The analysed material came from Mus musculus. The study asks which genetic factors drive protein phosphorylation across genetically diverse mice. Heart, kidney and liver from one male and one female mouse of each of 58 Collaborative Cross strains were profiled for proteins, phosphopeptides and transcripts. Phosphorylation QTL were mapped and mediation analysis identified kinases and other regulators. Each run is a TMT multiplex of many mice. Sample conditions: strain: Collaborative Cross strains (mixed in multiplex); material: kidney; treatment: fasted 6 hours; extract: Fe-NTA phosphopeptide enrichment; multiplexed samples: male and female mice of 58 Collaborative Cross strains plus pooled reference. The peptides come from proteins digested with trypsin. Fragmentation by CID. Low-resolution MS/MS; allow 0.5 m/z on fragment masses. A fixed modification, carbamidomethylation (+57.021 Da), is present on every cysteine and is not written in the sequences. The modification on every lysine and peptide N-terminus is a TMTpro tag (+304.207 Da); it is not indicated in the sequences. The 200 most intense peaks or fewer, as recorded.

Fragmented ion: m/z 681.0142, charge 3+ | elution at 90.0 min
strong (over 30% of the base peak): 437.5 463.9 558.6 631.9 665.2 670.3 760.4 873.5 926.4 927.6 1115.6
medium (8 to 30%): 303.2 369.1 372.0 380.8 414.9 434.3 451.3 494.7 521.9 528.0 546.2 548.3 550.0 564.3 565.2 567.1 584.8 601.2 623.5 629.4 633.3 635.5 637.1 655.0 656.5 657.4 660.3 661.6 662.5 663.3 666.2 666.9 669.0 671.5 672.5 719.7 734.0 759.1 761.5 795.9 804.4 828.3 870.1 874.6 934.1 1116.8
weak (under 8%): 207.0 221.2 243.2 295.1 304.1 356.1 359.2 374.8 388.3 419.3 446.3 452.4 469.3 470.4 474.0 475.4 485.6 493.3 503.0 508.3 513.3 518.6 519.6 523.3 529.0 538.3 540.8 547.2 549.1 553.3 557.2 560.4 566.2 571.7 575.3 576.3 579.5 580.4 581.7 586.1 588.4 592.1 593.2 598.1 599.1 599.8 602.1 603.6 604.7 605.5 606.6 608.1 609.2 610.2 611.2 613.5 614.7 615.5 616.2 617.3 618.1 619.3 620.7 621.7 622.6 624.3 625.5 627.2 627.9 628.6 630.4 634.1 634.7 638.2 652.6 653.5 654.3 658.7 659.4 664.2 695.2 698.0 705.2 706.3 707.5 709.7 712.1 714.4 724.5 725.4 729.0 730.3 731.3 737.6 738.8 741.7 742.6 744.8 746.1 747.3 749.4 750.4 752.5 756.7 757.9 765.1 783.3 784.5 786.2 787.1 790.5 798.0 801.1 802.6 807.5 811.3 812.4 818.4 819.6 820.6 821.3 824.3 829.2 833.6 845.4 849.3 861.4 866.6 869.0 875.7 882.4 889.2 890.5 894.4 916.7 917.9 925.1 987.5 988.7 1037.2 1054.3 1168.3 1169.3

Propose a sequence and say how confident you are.
GLATLLNQPS(+79.97)PMMQR
Probability: 0.99

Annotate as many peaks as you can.
463.9 [y7²⁺], 558.6 [b8²⁺], 926.4 [y7], 1115.6 [b8], 760.4 [b5], 927.6 [y7 M+1], 437.5 [b6²⁺], 873.5 [b6], 1116.8 [b8 M+1], 584.8 [y9²⁺], 494.7 [b7²⁺], 629.4 [b4-H2O], 874.6 [b6 M+1], 870.1 [b13²⁺], 303.2 [y2], 828.3 [y7-H3PO4], 528.0 [y8²⁺], 434.3 [y3], 804.4 [b12²⁺], 934.1 [b14²⁺], 565.2 [y4], 761.5 [b5 M+1], 731.3 [y6-H3PO4], 475.4 [b2], 630.4 [b4-H2O M+1]